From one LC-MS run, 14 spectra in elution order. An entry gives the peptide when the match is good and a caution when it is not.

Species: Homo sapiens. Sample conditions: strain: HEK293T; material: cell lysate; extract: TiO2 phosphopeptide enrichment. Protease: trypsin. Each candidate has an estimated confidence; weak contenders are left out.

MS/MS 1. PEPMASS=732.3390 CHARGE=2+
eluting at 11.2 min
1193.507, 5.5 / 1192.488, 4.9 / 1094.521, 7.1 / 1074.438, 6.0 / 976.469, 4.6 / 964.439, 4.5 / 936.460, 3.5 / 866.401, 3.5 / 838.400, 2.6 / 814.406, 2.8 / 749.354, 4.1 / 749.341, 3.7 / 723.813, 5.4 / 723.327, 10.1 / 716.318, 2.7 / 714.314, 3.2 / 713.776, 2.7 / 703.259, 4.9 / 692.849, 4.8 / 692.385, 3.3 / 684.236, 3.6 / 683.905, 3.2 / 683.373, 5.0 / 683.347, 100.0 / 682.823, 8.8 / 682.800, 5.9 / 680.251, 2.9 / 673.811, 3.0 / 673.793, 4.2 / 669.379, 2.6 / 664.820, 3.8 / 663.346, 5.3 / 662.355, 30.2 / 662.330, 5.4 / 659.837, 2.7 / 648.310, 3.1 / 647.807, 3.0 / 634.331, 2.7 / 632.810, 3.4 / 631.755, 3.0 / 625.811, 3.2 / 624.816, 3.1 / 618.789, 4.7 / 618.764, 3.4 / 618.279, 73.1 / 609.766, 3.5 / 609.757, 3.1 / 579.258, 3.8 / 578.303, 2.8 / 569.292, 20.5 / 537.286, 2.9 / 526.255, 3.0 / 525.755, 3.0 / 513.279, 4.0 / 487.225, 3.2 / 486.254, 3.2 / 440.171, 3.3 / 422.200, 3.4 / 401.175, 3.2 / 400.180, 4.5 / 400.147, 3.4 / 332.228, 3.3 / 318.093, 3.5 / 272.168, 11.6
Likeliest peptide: VEPSSQSPGRS(+79.97)PR
Reliability: possible
Next best: VEPSSQS(+79.97)PGRSPR, unlikely; VEPS(+79.97)SQSPGRSPR, unlikely
Organism: Homo sapiens; Observed mass: 1462.663 Da
Assigned peaks, assuming the first: parent-H3PO4(2+) (683.347) | y11(2+) (618.279) | y11-H3PO4(2+) (569.292) | y2 (272.168) | parent-H2O(2+) (723.327) | b11-H3PO4 (1094.521) | y12(2+) (682.800) | parent-NH3(2+) (723.813) | b11 (1192.488) | y8 (964.439) | int PSSQ (400.180) | y12-H2O(2+) (673.793) | y6 (749.341) | y11-NH3(2+) (609.766)

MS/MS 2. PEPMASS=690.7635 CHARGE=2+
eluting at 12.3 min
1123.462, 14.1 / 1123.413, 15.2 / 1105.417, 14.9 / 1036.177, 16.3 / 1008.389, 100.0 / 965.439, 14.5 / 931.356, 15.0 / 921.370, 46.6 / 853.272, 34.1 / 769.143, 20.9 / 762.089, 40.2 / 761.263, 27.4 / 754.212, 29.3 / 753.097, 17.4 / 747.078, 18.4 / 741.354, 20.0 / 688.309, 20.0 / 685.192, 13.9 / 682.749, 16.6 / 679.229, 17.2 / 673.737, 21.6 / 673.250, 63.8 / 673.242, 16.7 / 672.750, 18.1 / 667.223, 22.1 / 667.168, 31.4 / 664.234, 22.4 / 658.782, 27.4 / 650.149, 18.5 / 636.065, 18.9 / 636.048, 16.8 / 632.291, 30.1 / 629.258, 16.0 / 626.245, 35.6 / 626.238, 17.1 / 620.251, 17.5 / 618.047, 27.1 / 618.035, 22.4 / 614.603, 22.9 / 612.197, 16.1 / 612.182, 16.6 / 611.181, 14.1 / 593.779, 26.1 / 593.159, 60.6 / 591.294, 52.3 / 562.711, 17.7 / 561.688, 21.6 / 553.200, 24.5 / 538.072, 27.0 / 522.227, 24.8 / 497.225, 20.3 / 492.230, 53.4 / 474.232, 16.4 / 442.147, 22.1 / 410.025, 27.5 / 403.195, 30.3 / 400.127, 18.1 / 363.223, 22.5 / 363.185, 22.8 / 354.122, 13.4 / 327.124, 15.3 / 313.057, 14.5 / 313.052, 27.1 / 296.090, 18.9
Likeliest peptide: EQDSY(+79.97)SVESEK
Reliability: confident
Precursor mass error: -0.4 ppm; Cleavages seen: 7 of 10; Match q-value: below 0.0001; Organism: Homo sapiens; Observed mass: 1379.512 Da
Assigned peaks: y8 (1008.389) | y4 (492.230) | y5 (591.294) | y7 (921.370) | y10(2+) (626.245) | y9-H2O(2+) (553.200) | y3 (363.185) | y9 (1123.413) | y9-H2O (1105.417) | b5-H2O (685.192)

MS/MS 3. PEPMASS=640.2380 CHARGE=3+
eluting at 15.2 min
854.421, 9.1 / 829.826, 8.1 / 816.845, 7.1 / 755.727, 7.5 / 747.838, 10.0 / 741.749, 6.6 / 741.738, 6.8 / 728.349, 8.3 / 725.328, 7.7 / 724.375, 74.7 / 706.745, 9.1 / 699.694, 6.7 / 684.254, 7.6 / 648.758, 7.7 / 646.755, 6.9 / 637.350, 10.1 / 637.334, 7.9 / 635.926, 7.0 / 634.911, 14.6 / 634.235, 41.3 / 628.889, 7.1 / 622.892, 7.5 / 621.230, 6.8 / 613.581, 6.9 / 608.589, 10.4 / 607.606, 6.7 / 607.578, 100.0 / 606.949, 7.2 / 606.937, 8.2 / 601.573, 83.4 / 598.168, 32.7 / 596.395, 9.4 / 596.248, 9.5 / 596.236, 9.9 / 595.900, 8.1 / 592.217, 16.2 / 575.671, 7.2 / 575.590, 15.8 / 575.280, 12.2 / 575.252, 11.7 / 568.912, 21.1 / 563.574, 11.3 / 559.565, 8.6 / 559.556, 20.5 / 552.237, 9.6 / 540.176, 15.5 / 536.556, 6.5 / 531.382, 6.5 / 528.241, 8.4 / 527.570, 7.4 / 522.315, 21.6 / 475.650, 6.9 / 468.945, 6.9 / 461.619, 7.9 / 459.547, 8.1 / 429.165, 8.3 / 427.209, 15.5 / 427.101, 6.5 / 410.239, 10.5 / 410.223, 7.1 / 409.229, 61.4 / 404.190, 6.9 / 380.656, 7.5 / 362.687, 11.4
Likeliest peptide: GSS(+79.97)DGRGS(+79.97)DSESDLPHR
Reliability: unlikely
Next best: GS(+79.97)SDGRGS(+79.97)DSESDLPHR, unlikely; GS(+79.97)S(+79.97)DGRGSDSESDLPHR, unlikely
Observed mass: 1917.692 Da
Assigned peaks, assuming the first: parent-H3PO4(3+) (607.578) | y6 (724.375) | y3 (409.229) | parent-H2O(3+) (634.235) | b11(2+) (598.168) | y4 (522.315) | y15(3+) (592.217) | y7(2+) (427.209) | y6(2+) (362.687) | b14-H3PO4(2+) (706.745) | y9(2+) (528.241) | y5 (637.334) | b14(2+) (755.727) | y16(3+) (621.230)

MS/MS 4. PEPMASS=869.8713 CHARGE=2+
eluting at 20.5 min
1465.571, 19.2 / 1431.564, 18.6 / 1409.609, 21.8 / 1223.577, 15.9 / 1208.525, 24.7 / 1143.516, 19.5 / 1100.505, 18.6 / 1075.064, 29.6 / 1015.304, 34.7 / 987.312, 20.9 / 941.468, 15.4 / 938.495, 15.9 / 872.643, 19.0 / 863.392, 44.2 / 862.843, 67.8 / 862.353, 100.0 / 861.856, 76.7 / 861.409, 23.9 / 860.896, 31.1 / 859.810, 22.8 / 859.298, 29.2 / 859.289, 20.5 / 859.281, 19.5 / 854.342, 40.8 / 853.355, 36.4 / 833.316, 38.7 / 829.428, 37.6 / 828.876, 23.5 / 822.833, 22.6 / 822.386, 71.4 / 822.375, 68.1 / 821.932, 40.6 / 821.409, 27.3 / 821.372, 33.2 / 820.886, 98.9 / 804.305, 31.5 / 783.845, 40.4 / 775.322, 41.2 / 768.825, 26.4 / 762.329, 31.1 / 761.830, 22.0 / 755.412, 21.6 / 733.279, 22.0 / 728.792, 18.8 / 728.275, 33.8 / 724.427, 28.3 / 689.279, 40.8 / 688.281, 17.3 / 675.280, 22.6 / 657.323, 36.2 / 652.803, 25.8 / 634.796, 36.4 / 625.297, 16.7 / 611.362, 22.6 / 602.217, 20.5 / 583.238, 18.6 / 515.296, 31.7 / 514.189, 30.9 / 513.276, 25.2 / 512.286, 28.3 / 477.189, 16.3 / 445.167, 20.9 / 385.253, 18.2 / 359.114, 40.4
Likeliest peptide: SENNSSNS(+79.97)DIVHVEK
Reliability: likely
Next best: SENNSS(+79.97)NSDIVHVEK, unlikely; SENNS(+79.97)SNSDIVHVEK, unlikely
Organism: Homo sapiens; Observed mass: 1737.728 Da
Assigned peaks, assuming the first: parent-H3PO4(2+) (820.886) | b9 (1015.304) | y13(2+) isotope (762.329) | b5-H2O (514.189) | y4 (512.286) | y6 (724.427) | y5 (611.362) | b7 (733.279) | y13(2+) (761.830) | b4 (445.167) | a9 (987.312) | b6-NH3 (602.217)

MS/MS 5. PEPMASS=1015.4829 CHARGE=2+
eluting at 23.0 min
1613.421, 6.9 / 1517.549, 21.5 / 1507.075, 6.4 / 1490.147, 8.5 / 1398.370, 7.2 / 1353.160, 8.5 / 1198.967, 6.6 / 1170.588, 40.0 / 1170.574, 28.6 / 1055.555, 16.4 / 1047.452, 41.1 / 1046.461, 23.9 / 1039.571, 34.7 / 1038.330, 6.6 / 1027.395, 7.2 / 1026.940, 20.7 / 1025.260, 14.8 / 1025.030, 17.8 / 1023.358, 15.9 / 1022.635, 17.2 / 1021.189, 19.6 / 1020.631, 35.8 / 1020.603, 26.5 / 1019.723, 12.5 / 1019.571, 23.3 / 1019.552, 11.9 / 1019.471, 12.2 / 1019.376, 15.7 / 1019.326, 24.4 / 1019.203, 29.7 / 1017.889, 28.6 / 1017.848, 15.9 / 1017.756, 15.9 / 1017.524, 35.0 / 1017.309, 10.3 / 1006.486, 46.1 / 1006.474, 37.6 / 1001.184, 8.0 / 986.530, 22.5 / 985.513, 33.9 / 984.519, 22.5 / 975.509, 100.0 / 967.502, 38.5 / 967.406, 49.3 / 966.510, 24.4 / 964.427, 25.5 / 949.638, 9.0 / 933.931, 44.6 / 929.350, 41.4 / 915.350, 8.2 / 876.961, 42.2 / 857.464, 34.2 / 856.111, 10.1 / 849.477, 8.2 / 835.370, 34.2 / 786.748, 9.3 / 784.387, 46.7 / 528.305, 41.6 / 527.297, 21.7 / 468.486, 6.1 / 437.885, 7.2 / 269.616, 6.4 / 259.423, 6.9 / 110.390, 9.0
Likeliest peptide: RVEAAQETVADY(+79.97)QQTIK
Reliability: probable
Precursor mass error: -0.2 ppm; Cleavages seen: 5 of 16; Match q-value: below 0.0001; Organism: Homo sapiens; Observed mass: 2028.951 Da
Assigned peaks: parent-H2O(2+) (1006.486) | b16-NH3(2+) (933.931) | b14(2+) (835.370) | b11 (1170.574) | y8 (1046.461) | b9 (984.519) | b5 (527.297) | b10 (1055.555)

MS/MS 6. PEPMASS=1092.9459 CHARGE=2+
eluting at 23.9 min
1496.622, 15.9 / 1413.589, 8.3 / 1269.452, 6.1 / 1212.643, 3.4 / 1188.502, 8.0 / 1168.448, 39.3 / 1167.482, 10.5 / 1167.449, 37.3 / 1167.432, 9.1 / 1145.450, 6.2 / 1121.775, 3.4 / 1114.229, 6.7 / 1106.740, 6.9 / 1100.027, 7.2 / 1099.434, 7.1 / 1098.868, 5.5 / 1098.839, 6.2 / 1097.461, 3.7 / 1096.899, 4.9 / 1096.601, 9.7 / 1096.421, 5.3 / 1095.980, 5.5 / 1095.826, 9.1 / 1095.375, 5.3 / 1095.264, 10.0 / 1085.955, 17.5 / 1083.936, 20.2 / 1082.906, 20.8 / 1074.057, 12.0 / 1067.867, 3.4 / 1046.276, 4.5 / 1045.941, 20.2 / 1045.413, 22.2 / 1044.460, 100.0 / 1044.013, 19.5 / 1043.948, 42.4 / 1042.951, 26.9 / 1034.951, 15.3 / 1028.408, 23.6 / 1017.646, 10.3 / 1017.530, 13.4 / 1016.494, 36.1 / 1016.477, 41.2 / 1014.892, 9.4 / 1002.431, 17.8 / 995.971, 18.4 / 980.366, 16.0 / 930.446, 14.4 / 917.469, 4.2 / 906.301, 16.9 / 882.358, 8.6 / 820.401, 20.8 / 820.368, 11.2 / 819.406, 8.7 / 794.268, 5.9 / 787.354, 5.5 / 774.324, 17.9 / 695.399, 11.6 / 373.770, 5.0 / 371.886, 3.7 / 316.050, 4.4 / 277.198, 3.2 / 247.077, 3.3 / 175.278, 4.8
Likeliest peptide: RRPY(+79.97)NDDADIDY(+79.97)INER
Reliability: probable
Precursor mass error: +4.5 ppm; Cleavages seen: 5 of 15; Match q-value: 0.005; Organism: Homo sapiens; Observed mass: 2183.877 Da
Assigned peaks: parent-H3PO4(2+) (1043.948) | parent-H2O(2+) (1083.936) | y5 (774.324) | y7 (1002.431) | b7-NH3 (980.366) | y15(2+) (1014.892) | b6 (882.358) | y9 (1188.502) | y8-H2O (1099.434)

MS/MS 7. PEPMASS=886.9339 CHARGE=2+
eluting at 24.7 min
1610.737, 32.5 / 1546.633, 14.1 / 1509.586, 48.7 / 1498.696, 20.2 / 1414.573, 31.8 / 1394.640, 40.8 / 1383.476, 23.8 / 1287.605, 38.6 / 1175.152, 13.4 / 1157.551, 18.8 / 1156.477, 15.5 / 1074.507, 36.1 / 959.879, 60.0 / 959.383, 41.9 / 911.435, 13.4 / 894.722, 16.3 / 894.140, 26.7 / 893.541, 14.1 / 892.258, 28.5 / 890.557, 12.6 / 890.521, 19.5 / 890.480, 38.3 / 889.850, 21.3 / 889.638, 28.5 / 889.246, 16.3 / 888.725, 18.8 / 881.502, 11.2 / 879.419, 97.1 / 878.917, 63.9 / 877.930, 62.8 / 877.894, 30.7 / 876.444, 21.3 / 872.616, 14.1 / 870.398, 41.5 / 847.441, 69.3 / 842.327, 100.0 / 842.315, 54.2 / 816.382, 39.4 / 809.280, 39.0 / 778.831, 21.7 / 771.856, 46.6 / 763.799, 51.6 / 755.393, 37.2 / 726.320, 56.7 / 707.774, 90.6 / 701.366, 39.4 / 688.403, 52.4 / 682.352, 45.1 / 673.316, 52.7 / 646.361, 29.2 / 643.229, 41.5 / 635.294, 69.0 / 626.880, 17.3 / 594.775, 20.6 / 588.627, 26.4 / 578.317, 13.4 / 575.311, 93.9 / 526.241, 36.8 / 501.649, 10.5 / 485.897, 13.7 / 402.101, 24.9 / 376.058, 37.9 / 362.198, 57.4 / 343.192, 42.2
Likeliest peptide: KVDGS(+79.97)VNAYAINVSQK
Reliability: probable
Precursor mass error: +1.5 ppm; Cleavages seen: 5 of 15; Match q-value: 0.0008; Organism: Homo sapiens; Observed mass: 1771.853 Da
Assigned peaks: y5 (575.311) | parent-H2O(2+) (877.930) | y3 (362.198) | y6 (688.403) | b7-H3PO4 (682.352) | b3 (343.192) | b13-NH3 (1394.640) | b14 (1498.696)

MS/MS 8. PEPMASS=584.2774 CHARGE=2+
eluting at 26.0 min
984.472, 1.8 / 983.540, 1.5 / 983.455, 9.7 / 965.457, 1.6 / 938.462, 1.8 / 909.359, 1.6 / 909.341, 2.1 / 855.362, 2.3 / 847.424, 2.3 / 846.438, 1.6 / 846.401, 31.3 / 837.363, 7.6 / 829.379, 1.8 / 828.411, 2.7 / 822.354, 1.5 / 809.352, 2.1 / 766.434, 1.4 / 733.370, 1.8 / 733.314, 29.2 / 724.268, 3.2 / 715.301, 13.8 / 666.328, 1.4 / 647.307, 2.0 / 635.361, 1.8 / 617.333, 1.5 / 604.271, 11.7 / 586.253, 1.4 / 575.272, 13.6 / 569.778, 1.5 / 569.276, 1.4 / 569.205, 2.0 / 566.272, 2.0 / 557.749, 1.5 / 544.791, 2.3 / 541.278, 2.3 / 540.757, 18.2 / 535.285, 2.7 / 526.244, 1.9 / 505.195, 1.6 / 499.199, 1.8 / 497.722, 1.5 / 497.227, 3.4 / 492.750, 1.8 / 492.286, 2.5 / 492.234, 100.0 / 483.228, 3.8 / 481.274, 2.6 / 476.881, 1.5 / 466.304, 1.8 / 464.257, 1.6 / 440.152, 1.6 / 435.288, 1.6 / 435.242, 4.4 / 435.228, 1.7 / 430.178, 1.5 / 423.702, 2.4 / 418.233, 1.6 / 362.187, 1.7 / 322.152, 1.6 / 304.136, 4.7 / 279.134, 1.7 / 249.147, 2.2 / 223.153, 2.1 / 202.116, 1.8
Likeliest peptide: SPHIETY(+79.97)LK
Reliability: confident
Precursor mass error: +2.5 ppm; Cleavages seen: 5 of 8; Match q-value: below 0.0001; Organism: Homo sapiens; Observed mass: 1166.540 Da
Assigned peaks: y7(2+) (492.234) | y6 (846.401) | y5 (733.314) | y8(2+) (540.757) | y5-H2O (715.301) | parent-H2O(2+) (575.272) | y4 (604.271) | y7 (983.455) | b3-H2O (304.136) | y7-H2O(2+) (483.228) | parent-H3PO4(2+) (535.285) | y6(2+) (423.702) | b6-H2O (647.307) | y6-NH3 (829.379) | b3 (322.152)

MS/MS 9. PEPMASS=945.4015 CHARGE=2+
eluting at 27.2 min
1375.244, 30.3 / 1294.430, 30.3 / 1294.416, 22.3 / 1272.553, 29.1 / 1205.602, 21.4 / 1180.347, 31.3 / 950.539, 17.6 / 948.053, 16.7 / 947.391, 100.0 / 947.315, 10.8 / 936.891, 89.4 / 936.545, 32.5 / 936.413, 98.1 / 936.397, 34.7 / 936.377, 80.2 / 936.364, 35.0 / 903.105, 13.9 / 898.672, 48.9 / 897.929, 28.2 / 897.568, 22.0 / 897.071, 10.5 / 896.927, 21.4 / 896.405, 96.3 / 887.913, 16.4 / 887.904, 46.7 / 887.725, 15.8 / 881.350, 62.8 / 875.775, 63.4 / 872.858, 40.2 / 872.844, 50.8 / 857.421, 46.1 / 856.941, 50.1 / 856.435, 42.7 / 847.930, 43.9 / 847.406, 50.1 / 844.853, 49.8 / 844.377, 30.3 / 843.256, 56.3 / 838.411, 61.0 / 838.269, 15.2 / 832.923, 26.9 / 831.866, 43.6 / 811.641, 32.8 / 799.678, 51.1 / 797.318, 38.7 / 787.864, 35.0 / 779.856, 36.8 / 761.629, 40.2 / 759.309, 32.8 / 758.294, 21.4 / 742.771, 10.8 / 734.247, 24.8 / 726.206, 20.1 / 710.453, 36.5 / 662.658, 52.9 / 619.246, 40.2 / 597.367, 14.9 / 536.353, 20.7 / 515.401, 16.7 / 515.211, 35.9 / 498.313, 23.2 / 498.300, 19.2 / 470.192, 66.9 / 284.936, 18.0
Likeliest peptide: SDDS(+79.97)KS(+79.97)SSPELVTHLK
Reliability: unlikely
Next best: S(+79.97)DDSKSSS(+79.97)PELVTHLK, unlikely; SDDS(+79.97)KSS(+79.97)SPELVTHLK, unlikely; SDDSKS(+79.97)S(+79.97)SPELVTHLK, unlikely
Observed mass: 1888.788 Da
Assigned peaks, assuming the first: parent-H3PO4(2+) (896.405) | parent-NH3(2+) (936.891) | y6 (710.453) | b5-H3PO4 (515.211) | parent-H2O(2+) (936.397) | y8 (936.545) | b10 (1180.347) | y14(2+) (844.377) | y4 (498.300) | y5 (597.367)

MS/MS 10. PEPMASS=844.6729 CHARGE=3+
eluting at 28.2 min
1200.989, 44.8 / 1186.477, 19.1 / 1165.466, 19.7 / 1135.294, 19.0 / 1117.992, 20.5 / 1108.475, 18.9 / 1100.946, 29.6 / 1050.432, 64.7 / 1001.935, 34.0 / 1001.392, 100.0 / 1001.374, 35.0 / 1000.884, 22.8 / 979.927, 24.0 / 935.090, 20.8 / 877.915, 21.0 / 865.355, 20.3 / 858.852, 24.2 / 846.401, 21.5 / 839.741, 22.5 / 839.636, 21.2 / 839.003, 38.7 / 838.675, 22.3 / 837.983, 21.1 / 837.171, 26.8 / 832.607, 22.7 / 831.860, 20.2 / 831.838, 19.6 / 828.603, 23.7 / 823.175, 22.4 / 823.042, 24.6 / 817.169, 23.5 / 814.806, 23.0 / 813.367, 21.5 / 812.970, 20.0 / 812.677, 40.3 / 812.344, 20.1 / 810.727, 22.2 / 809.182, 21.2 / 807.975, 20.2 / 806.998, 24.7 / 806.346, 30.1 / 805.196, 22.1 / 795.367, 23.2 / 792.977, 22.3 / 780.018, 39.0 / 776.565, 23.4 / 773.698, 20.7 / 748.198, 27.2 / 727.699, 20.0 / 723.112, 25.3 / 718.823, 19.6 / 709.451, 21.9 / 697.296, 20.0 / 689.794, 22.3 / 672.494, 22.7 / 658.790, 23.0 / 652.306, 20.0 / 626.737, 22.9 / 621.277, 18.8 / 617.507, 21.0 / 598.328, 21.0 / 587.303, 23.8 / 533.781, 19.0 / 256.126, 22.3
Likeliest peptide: MAETVDTSEMVNGATEQRTS(+79.97)S(+79.97)K
Reliability: unlikely
Next best: MAETVDTSEMVNGAT(+79.97)EQRTSS(+79.97)K, unlikely; MAETVDTSEMVNGAT(+79.97)EQRTS(+79.97)SK, unlikely; MAETVDTSEMVNGATEQRT(+79.97)SS(+79.97)K, unlikely
Observed mass: 2530.997 Da
Assigned peaks, assuming the first: y18(2+) (1050.432) | y21(2+) (1200.989) | parent-NH3(3+) (839.003) | y19(2+) (1100.946) | y17(2+) (1000.884) | parent-H2O(3+) (838.675) | y20(2+) (1165.466)

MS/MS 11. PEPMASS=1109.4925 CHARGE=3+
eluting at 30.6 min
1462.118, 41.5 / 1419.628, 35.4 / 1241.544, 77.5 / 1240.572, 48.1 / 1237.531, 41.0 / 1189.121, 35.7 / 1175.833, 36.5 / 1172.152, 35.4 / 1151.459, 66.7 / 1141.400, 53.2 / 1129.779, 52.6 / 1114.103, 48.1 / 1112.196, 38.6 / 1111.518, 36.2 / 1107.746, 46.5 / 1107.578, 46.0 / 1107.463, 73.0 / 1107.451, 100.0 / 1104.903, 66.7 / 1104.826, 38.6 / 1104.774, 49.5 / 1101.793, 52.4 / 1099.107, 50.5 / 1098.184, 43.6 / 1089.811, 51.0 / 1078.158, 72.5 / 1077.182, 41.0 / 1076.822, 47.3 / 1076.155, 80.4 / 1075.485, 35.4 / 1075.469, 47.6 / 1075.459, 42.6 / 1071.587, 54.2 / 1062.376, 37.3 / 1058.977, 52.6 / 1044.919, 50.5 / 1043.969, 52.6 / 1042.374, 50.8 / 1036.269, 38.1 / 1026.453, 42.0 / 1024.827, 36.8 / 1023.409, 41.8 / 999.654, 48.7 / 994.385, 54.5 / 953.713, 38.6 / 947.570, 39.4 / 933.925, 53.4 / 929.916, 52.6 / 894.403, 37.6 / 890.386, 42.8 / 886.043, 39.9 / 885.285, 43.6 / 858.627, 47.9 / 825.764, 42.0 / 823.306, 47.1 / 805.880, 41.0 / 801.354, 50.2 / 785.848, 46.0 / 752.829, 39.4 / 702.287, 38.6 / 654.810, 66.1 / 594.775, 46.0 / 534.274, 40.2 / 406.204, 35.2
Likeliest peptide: AAFTTPDHAPLS(+79.97)PQSSVASSGSEQTEEQGSSR
Reliability: unlikely
Next best: AAFTT(+79.97)PDHAPLSPQSSVASSGSEQTEEQGSSR, unlikely; AAFTTPDHAPLSPQSSVASSGSEQT(+79.97)EEQGSSR, unlikely
Observed mass: 3325.456 Da
Assigned peaks, assuming the first: b18(2+) (929.916) | b15(2+) (801.354) | parent-H3PO4(3+) (1076.822) | y11 (1237.531) | b17(2+) (894.403) | y4 (406.204)

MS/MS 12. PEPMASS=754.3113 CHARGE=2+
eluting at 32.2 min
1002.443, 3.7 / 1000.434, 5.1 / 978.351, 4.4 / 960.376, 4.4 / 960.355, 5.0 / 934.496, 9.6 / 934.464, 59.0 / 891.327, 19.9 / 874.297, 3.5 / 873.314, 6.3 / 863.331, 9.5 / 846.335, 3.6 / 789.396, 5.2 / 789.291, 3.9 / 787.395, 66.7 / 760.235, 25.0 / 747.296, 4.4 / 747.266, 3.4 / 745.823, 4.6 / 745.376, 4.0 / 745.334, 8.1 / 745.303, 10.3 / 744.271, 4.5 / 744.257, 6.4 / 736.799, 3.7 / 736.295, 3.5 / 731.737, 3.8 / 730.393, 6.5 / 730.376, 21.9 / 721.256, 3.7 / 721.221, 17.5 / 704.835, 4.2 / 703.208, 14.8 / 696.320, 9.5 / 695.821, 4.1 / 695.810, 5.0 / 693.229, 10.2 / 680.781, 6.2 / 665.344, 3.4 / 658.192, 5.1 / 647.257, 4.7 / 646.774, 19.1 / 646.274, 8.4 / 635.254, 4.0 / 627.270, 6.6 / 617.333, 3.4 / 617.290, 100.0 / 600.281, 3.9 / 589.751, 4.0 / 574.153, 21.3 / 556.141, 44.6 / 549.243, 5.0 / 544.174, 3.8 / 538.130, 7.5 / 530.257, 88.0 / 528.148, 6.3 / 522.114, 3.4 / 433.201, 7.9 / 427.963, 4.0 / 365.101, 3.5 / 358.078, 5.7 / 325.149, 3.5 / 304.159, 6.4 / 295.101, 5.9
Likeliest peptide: ESNY(+79.97)FGLSPEER
Reliability: confident
Precursor mass error: +3.5 ppm; Cleavages seen: 8 of 11; Organism: Homo sapiens; Observed mass: 1506.608 Da
Assigned peaks: y5 (617.290) | y4 (530.257) | y7 (787.395) | y8 (934.464) | b4-H2O (556.141) | b6-H2O (760.235) | y6 (730.376) | b4 (574.153) | b7 (891.327) | b5 (721.221) | b5-H2O (703.208) | parent-H2O(2+) (745.303) | a5 (693.229) | a7 (863.331) | y10(2+) (646.274) | y3 (433.201) | y2 (304.159) | b7-H2O (873.314) | y11-H2O(2+) (680.781) | int NY(+79.97) (358.078) | b8-H2O (960.355) | b8 (978.351) | b7-NH3 (874.297)

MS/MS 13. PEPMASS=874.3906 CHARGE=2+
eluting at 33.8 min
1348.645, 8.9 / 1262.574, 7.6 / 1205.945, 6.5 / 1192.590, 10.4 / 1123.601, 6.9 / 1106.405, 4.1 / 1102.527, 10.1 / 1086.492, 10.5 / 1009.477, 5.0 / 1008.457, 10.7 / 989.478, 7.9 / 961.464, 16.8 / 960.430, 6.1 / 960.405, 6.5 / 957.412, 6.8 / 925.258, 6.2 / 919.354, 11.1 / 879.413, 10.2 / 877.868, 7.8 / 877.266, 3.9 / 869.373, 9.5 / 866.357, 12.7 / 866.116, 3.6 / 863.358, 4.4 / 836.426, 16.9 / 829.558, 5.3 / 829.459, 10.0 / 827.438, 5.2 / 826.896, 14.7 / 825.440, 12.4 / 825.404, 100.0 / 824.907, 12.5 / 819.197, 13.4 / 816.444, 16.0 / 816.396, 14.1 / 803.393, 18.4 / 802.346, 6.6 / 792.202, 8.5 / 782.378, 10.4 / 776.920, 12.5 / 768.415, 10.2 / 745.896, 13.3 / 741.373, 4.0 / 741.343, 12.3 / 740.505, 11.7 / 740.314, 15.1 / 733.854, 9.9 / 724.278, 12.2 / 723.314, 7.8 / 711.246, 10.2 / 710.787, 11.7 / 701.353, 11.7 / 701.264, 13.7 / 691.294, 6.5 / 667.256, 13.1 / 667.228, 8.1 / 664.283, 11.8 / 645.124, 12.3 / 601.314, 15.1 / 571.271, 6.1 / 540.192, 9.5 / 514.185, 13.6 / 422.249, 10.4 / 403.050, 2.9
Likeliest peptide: RITS(+79.97)PLMEPSS(+79.97)IEK
Reliability: unlikely
Next best: RITS(+79.97)PLMEPS(+79.97)SIEK, unlikely
Observed mass: 1746.767 Da
Assigned peaks, assuming the first: parent-H3PO4(2+) (825.404) | y6 (740.314) | b8 (1008.457) | b7 (879.413) | y7 (869.373)

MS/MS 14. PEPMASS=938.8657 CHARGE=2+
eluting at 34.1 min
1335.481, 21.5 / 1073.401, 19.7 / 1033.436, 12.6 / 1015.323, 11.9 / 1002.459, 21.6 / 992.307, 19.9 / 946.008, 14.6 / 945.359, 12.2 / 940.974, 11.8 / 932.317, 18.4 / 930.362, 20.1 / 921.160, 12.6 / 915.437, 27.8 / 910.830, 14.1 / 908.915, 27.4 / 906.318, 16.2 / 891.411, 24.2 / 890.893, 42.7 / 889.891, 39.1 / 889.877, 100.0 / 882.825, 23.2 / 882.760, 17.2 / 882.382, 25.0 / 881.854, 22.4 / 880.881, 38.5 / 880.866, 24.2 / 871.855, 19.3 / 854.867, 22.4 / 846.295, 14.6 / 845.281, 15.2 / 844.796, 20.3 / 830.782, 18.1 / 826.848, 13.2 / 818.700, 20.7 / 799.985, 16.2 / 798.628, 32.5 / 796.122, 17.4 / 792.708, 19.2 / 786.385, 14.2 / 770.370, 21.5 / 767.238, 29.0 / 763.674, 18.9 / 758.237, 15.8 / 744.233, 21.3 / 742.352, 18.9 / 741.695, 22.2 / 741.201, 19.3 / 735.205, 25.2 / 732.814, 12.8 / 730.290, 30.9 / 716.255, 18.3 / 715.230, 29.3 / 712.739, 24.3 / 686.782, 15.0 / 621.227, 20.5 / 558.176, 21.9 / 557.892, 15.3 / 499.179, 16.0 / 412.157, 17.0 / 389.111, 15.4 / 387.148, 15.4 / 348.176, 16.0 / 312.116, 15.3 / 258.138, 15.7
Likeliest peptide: IPDSEMLMDEGTS(+79.97)DEK
Reliability: likely
Next best: IPDSEMLMDEGT(+79.97)SDEK, unlikely
Organism: Homo sapiens; Observed mass: 1875.717 Da
Assigned peaks, assuming the first: parent-H3PO4(2+) (889.877) | y4 (558.176) | y11 (1335.481) | parent-NH3(2+) (930.362) | y6 (716.255) | y7 (845.281) | b7 (786.385)